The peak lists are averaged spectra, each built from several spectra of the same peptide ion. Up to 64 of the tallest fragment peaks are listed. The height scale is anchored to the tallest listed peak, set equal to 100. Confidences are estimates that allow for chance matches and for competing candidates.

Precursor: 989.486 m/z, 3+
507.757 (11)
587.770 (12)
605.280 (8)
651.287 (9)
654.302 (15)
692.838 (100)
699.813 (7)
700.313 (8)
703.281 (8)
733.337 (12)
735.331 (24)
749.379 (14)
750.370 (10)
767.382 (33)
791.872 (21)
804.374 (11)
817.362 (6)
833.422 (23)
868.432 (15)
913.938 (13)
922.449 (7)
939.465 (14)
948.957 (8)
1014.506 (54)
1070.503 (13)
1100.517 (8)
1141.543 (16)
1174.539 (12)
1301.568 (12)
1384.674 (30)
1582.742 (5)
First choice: DVDPLNLTAMAC[Carbamidomethyl]PALPLC[Carbamidomethyl]PLAQTEAER
Certainty: firm
Modified residues: carbamidomethylation on C12 and carbamidomethylation on C18
Molecular formula: C126H208N34O42S3
Calculated monoisotopic mass: 2965.4348 Da
Protein: Sulfite reductase [ferredoxin], chloroplastic (SIR, O23813)
Location: 483-509
Protein's organism: Zea mays
Order not fixed by the main ion series: D1-N6, P13-A14, P16-L17, P19-L20, T23-R27
Annotated peaks:
605.280  y5
733.337  y6 +Q
804.374  y7 +A
1014.506  y9 +PL
507.757  y9^2+
1174.539  y10 +C[Carbamidomethyl]
587.770  y10^2+
1384.674  y12 +PL
692.838  y12^2+
749.379  y13^2+ +L
833.422  y15^2+ +PA
948.957  y17^2+ +AC[Carbamidomethyl]
1100.517  y20^2+ +TAM
654.302  b6
767.382  b7 +L
868.432  b8 +T
939.465  b9 +A
1070.503  b10 +M
1141.543  b11 +A
1301.568  b12 +C[Carbamidomethyl]
1582.742  b15 +PAL

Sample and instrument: Species sampled: Zea mays. How were the ions fragmented? By CID.